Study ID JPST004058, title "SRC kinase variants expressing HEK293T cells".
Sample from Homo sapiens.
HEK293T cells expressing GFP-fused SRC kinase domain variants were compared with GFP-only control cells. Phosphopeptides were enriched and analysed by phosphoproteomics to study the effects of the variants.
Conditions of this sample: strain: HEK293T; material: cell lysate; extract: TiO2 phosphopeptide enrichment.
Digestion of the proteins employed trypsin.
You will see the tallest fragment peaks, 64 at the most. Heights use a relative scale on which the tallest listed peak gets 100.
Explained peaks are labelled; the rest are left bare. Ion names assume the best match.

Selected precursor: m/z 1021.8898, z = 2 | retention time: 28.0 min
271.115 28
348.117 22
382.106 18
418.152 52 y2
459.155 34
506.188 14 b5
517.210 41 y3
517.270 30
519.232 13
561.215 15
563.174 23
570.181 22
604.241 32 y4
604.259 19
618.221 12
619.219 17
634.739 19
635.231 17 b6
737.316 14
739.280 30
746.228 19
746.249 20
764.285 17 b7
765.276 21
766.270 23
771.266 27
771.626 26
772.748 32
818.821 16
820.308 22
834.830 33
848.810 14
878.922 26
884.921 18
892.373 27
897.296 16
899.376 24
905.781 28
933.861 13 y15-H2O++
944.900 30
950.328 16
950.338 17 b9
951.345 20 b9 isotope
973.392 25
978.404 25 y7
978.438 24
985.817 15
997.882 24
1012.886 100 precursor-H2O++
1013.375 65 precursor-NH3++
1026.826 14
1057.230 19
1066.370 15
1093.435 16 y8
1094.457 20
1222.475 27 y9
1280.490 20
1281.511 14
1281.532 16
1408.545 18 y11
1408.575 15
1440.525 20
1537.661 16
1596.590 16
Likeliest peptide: SASMEEEGEDC(cam)TLSVY(ph)R (secure, 99%)
Mass error: +0.2 ppm
Backbone bonds with an ion: 9 of 16
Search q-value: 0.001
Source protein: Leucine zipper protein 1 (LUZP1, Q86V48)
Species: Homo sapiens
Termini: one end was not made by the enzyme